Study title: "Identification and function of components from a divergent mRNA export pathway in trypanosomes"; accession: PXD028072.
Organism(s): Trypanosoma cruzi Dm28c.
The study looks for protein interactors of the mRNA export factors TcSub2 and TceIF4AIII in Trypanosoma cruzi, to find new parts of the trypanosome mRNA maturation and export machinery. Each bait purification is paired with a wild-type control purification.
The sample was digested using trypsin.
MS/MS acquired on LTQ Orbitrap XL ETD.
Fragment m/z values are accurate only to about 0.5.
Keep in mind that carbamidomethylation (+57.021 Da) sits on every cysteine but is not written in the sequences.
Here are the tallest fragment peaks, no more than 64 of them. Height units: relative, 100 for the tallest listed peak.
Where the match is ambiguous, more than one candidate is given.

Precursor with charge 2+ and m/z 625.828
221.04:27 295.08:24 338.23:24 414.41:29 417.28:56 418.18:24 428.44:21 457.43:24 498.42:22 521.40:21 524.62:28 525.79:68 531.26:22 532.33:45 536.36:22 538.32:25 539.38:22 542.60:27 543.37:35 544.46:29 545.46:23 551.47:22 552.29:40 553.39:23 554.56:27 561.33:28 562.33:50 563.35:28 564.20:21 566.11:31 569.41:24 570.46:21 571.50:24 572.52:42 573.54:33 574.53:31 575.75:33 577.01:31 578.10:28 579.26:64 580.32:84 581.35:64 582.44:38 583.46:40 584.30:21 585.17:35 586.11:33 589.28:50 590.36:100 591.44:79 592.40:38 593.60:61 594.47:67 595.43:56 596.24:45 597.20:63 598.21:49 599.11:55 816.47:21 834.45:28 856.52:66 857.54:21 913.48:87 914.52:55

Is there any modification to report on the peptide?
Yes, the peptide has acetylation on the N-terminus.

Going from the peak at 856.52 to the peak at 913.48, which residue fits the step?
With a residue mass of 57.02, glycine (G) matches the gap of 56.96.

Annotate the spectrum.
y3 417.28, y4 532.33, y7 856.52, y8 913.48, y8^2+ 457.43, y9^2+ 525.79, y10^2+ 569.41, b3 338.23, b8 834.45, b8-H2O 816.47, y7 iso1 857.54, y8 iso1 914.52

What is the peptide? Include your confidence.
(ac)-ASHGPVKDIER 99%

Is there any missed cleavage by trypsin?
Missed sites: 1, after K7.

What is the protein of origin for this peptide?
Elongation initiation factor 2 alpha subunit (TCDM_00323, V5BSN3), residues 2 to 12.

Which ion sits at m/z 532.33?
Ion y4 is the peak at m/z 532.33: the last 4 residues (DIER), charge 1+.